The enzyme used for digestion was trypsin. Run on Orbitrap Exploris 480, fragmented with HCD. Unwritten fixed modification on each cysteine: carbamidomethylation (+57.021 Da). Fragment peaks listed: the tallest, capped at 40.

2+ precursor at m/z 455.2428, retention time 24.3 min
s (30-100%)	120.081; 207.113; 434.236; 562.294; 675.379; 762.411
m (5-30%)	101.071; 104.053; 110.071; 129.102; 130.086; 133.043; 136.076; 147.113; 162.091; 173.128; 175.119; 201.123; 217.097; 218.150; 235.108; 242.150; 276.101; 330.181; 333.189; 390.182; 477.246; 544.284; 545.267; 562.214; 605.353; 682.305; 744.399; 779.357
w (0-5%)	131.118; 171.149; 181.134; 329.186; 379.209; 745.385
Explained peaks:
immonium Q: 101.071
immonium F: 120.081
SL-CO internal: 173.128
y1: 175.119
SL internal: 201.123
a2: 207.113
b2-H2O: 217.097
b2: 235.108
LQ internal: 242.150
y6-H2O^2: 329.186
b3-H2O: 330.181
y3: 333.189
y4: 434.236
y5-H2O: 544.284
y5-NH3: 545.267
y5: 562.294
y6: 675.379
y7-H2O: 744.399
y7-NH3: 745.385
y7: 762.411
Suggested sequence: FSLQTSAR
Match confidence: 99%
Modified residues: none | Precursor error: -0.6 ppm | Share of listed intensity explained: 70% | Backbone bonds with an ion: 6 of 7 | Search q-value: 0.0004 | Neutral mass: 908.471 Da | Residues whose order the peaks leave open: S6-A7